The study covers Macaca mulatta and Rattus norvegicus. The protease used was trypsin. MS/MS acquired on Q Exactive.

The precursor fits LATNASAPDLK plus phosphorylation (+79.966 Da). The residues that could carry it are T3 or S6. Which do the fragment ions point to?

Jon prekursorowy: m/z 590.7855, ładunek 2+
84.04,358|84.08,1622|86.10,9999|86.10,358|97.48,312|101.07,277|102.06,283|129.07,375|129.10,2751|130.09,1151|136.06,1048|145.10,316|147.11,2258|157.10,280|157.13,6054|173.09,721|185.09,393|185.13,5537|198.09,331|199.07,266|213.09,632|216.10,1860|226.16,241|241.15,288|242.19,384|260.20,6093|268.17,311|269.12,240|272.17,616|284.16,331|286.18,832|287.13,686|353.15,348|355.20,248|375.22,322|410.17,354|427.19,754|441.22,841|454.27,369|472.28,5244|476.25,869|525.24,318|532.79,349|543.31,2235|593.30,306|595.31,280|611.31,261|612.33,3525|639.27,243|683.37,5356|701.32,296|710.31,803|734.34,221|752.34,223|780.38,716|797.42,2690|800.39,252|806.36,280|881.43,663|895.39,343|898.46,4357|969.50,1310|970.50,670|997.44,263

The peptide is LATNAS(+79.97)APDLK, with the modification on S6. S6, not T3, is consistent with b3 at 286.18, y6 at 710.31 and y8 at 895.39.

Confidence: very strong, 99%
Ions assigned:
- imm(K-NH3), 84.08
- imm(L/I), 86.10
- y1-H2O, 129.10
- y1-NH3, 130.09
- internal-AT-CO, 145.10
- y1, 147.11
- a2, 157.13
- internal-AT, 173.09
- internal-PD-CO, 185.09
- b2, 185.13
- internal-TN-H2O, 198.09
- internal-PD, 213.09
- internal-TN, 216.10
- y2-H2O, 242.19
- y2, 260.20
- b3-H2O, 268.17
- internal-ATN-H2O, 269.12
- b3, 286.18
- internal-ATN, 287.13
- y3, 375.22
- y4-H2O, 454.27
- y4, 472.28
- y10-H2O++, 525.24
- y5, 543.31
- b7-H3PO4, 611.31
- y6-H3PO4, 612.33
- y7-H3PO4, 683.37
- y6, 710.31
- y8-H3PO4, 797.42
- y8, 895.39
- y9-H3PO4, 898.46
- y10-H3PO4, 969.50